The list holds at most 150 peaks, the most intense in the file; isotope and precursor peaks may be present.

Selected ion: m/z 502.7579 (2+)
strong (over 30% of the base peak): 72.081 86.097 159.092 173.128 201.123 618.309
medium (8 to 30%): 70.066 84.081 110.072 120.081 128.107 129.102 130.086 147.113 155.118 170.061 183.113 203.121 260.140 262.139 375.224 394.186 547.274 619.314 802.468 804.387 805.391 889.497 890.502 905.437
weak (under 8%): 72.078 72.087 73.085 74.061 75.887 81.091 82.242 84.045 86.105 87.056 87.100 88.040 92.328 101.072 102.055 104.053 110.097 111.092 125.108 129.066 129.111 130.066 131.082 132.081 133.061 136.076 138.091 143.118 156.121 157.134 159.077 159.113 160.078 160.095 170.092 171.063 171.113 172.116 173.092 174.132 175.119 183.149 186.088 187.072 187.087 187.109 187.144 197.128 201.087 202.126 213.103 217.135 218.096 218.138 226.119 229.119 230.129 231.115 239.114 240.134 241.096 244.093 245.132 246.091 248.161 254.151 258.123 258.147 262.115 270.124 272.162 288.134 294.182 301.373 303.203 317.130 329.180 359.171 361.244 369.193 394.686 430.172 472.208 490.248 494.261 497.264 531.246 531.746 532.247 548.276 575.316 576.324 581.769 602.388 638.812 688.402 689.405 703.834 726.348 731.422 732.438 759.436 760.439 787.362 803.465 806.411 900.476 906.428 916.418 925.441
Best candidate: VTWAGDLDK
Estimated confidence: confident
Error: +3.8 ppm | Explained intensity: 61% | Bonds covered: 8 of 8 | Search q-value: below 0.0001 | Source protein: Myelin protein zero-like protein 1 (Mpzl1, Q3TEW6) | Position in protein: 107-115 | Measured neutral mass: 1003.501 Da | Residues the ladder does not order: none
Assignments: 72.081 imm(V), 73.085 imm(V) isotope, 74.061 imm(T), 84.081 imm(K-NH3), 86.097 imm(L/I), 87.100 imm(L/I) isotope, 88.040 imm(D), 101.072 int. AG-CO, 129.066 int. AG, 129.102 y1-H2O, 130.086 y1-NH3, 147.113 y1, 159.092 imm(W), 160.095 imm(W) isotope, 173.128 a2, 174.132 a2 isotope, 183.113 b2-H2O, 201.123 b2, 202.126 b2 isotope, 229.119 int. DL, 230.129 int. WA-CO, 244.093 int. AGD, 258.123 int. WA, 260.140 int. TW-CO, 262.139 y2, 270.124 int. TW-H2O, 288.134 int. TW, 359.171 int. TWA, 369.193 b3-H2O, 375.224 y3, 394.186 y7-NH3++, 394.686 y7-NH3++ isotope, 430.172 int. WAGD, 490.248 y4, 547.274 y5, 548.276 y5 isotope, 618.309 y6, 619.314 y6 isotope, 787.362 y7-NH3, 804.387 y7, 805.391 y7 isotope, 905.437 y8
Likely interfering peptide: LSAELQLTK/2 at m/z 501.80, with 248.161 y2, 272.162 b3, 361.244 y3, 602.388 y5, 802.468 y7, 889.497 y8

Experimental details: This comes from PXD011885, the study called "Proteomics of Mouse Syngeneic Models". The sample under study is from Mus musculus. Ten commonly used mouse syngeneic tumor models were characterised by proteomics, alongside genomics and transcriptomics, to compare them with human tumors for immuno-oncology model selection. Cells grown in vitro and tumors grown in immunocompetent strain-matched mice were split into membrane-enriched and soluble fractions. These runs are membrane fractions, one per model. The sample: strain: LLCsr; tumor type: lung cancer; extract: membrane-enriched fraction. Protein cleavage by trypsin. The measurements used Q Exactive as the mass spectrometer and HCD for fragmentation.